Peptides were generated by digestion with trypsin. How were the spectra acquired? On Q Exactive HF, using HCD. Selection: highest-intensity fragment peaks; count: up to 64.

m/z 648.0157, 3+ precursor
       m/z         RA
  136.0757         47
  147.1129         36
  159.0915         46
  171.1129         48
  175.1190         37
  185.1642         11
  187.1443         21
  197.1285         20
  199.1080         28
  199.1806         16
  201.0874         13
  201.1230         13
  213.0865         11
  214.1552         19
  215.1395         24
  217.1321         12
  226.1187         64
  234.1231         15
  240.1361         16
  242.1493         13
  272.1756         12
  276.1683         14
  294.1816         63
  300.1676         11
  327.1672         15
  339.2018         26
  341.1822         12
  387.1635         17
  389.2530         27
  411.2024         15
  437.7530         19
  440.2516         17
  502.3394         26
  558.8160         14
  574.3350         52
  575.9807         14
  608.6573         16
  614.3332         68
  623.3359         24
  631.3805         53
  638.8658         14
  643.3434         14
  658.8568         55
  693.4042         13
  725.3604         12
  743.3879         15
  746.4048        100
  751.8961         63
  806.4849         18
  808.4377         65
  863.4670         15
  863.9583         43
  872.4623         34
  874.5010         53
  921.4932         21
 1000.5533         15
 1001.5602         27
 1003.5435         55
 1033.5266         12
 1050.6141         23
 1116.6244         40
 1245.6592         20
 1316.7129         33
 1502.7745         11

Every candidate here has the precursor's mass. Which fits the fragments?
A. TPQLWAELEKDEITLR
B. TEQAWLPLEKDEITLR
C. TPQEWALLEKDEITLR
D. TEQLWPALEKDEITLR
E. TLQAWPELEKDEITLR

Option A.

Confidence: secure, 99%
Peak labels: 175.1190 y1, 389.2530 y3, 502.3394 y4, 631.3805 y5, 746.4048 y6, 874.5010 y7, 437.7530 y7²⁺, 1003.5435 y8, 1116.6244 y9, 558.8160 y9²⁺, 1245.6592 y10, 623.3359 y10²⁺, 1316.7129 y11, 658.8568 y11²⁺, 1502.7745 y12, 751.8961 y12²⁺, 808.4377 y13²⁺, 872.4623 y14²⁺, 199.1080 b2, 327.1672 b3, 440.2516 b4, 614.3332 y10-H2O²⁺, 743.3879 y12-NH3²⁺, 863.4670 y14-H2O²⁺, 863.9583 y14-NH3²⁺, 921.4932 b8-H2O, 171.1129 a2, 187.1443 IT-CO internal, 197.1285 IT-H2O internal, 201.0874 AE internal, 214.1552 QL-CO internal, 215.1395 IT internal, 226.1187 PQ internal, 242.1493 QL internal, 339.2018 PQL internal, 387.1635 WAE internal, 725.3604 PQLWAE internal, 159.0915 immonium W